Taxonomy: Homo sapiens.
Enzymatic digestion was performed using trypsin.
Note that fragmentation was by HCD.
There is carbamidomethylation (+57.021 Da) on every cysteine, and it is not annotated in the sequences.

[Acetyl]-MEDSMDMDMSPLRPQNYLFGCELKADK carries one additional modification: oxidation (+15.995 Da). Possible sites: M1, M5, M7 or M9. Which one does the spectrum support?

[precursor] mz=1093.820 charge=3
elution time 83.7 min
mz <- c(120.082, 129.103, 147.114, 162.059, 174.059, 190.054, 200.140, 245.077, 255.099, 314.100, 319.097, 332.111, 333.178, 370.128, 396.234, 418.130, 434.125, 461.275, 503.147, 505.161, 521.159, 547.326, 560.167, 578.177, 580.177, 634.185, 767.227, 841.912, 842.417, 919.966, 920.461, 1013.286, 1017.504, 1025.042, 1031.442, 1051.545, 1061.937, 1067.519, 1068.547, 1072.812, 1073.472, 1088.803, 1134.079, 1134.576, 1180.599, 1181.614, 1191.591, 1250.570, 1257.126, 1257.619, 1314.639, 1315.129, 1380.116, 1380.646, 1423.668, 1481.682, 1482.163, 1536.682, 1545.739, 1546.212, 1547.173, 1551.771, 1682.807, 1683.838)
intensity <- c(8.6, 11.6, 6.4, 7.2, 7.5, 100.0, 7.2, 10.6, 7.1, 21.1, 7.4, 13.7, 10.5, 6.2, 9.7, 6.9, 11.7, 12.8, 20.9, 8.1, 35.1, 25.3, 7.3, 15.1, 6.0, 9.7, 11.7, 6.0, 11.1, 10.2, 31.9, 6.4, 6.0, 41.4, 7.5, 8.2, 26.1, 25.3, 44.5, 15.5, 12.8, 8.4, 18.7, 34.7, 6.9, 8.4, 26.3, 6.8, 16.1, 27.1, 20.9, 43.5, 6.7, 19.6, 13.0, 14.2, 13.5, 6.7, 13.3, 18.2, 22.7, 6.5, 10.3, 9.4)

The modification is located at M1, i.e. [Acetyl]-M[Oxidation]EDSMDMDMSPLRPQNYLFGCELKADK. The evidence from b1 at 190.054, b4 at 521.159 and y24²⁺ at 1423.668 fits M1 and not M5. Putting the modification on M1 matches b1 at 190.054, b4 at 521.159 and y22²⁺ at 1314.639; putting it on M7 does not. Supporting ion data: b1 at 190.054, b4 at 521.159 and y20²⁺ at 1191.591. Fit: M1, not M9.

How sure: 99%
What each peak is: {"immonium F": 120.082, "y1-H2O": 129.103, "y1": 147.114, "a1": 162.059, "b1": 190.054, "internal KA": 200.140, "internal ED": 245.077, "b2-CH4SO": 255.099, "internal EDS-H2O": 314.100, "b2": 319.097, "internal EDS": 332.111, "y3": 333.178, "b3-CH4SO": 370.128, "b3": 434.125, "y4": 461.275, "b4-H2O": 503.147, "b4": 521.159, "b5-H2O": 634.185, "b6": 767.227, "y14²⁺": 841.912, "y14²⁺ isotope": 842.417, "y15²⁺": 919.966, "y8": 920.461, "b8": 1013.286, "y17²⁺": 1025.042, "y9": 1067.519, "y18²⁺": 1068.547, "y19²⁺": 1134.079, "y19²⁺ isotope": 1134.576, "y10": 1180.599, "y20²⁺": 1191.591, "y21²⁺": 1257.126, "y21²⁺ isotope": 1257.619, "y22²⁺": 1314.639, "y23²⁺": 1380.116, "y24²⁺": 1423.668, "y26-H2O²⁺": 1536.682, "y14": 1682.807}